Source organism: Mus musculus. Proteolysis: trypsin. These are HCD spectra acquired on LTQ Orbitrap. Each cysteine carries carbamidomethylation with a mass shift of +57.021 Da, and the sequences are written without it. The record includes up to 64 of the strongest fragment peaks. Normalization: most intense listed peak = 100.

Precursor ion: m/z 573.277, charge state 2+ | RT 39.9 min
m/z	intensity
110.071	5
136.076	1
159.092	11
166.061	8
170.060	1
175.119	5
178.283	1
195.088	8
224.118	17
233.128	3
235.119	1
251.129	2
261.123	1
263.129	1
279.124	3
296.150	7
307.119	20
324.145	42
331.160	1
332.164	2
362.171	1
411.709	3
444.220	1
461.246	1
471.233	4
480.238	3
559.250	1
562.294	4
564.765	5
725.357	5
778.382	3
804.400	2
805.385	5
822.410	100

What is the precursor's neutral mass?
Multiplying (m/z − 1.00728) by 2 gives a neutral mass of 1144.539 Da.

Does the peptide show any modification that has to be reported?
No, none to report.

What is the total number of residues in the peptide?
9 amino acid residues.

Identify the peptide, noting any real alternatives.
WHPYTNTAR
Reliability: 0.99
Other contenders: none

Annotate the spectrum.
110.071: imm(H), 136.076: imm(Y), 159.092: imm(W), 175.119: y_1, 233.128: int. PY-CO, 235.119: int. HP, 261.123: int. PY, 296.150: a_2, 324.145: b_2, 362.171: int. PYT, 411.709: y_7 2+, 444.220: y_4-NH3, 461.246: y_4, 471.233: y_8-H2O 2+, 480.238: y_8 2+, 562.294: y_5, 564.765: precursor-NH3 2+, 725.357: y_6, 804.400: y_7-H2O, 805.385: y_7-NH3, 822.410: y_7

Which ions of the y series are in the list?
y1, y4, y5, y6, y7 and y8.

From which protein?
U3 small nucleolar ribonucleoprotein protein IMP4 (Imp4, Q8VHZ7), residues 275 to 283.

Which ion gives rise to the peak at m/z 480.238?
The ion observed at m/z 480.238 is y_8 2+. It represents the last 8 residues (HPYTNTAR), charge 2+.